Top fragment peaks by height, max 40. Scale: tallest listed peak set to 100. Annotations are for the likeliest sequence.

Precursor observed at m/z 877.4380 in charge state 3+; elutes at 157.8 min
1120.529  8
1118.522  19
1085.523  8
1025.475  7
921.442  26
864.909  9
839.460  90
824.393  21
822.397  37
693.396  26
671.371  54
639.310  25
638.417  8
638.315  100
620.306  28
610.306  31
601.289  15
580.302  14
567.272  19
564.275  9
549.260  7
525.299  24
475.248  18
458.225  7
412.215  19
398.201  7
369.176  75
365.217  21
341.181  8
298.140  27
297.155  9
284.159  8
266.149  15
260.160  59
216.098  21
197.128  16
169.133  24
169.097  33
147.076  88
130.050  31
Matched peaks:
y1	147.08
y2	260.16
y4	475.25
y6	671.37
y8	839.46
b2	169.10
b3	298.14
b4	369.18
b6	567.27
b7	638.32
b9	822.40
y1-NH3	130.05
y4-NH3	458.23
b6-H2O	549.26
b7-H2O	620.31
a4	341.18
int(PV-CO)	169.13
int(PV)	197.13
int(SQ)	216.10
int(PAP)	266.15
int(PVS)	284.16
int(PAQ)	297.16
int(PAPV)	365.22
int(PAQT)	398.20
int(PVSQ)	412.22
int(PVSQL)	525.30
Proposed peptide: PAEAPTAPSPAQTLENSEPAPVSQLQ - high, 90%
Modified residues: none
Elemental formula: C113H180N30O42
Share of listed intensity explained: 79%
Backbone bonds with an ion: 11 of 25
Protein match: Septin-9 (SEPTIN9, Q9UHD8)
Residues: 195-220

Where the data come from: Material from Homo sapiens was analysed. Peptide fragmentation: HCD.